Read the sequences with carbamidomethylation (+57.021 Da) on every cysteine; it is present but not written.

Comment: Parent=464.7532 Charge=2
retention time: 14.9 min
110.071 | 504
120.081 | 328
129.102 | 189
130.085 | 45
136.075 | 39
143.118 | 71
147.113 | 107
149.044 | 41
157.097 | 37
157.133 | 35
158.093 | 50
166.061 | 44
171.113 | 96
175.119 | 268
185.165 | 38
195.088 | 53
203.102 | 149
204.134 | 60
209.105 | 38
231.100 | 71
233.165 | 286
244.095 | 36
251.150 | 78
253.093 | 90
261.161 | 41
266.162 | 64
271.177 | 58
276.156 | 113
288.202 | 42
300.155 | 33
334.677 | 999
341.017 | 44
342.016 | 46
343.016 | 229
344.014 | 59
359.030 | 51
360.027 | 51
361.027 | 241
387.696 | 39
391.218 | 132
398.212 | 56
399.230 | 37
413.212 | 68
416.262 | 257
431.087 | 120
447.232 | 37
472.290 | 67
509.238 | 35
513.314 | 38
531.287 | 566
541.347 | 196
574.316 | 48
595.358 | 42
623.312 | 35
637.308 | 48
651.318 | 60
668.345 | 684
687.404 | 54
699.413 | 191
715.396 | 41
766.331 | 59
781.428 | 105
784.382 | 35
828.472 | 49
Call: FLHDQLR
Confidence: very strong, 99%
Modified residues: none
Molecular formula: C42H65N13O11
Error: -0.9 ppm
Bonds covered: 6 of 6
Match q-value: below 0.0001
Protein: Small glutamine-rich tetratricopeptide repeat-containing protein alpha (SGTA, Q32LM2)
Residues: 14-20
Species: Bos taurus
What each peak is: [(110.071, "Imm-H"), (120.081, "Imm-F"), (158.093, "y1-NH3"), (175.119, "y1"), (233.165, "a2"), (251.150, "internal LH"), (253.093, "internal HD"), (261.161, "b2"), (271.177, "y2-NH3"), (288.202, "y2"), (334.677, "y5++"), (391.218, "y6++"), (399.230, "y3-NH3"), (416.262, "y3"), (531.287, "y4"), (651.318, "y5-NH3"), (668.345, "y5"), (781.428, "y6")]

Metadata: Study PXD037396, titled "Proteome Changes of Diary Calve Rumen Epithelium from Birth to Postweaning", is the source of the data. Source species: Bos taurus. Experimental condition: strain: Holstein; material: rumen epithelium. enzyme=trypsin. Spectra from Q Exactive HF, fragmentation method HCD.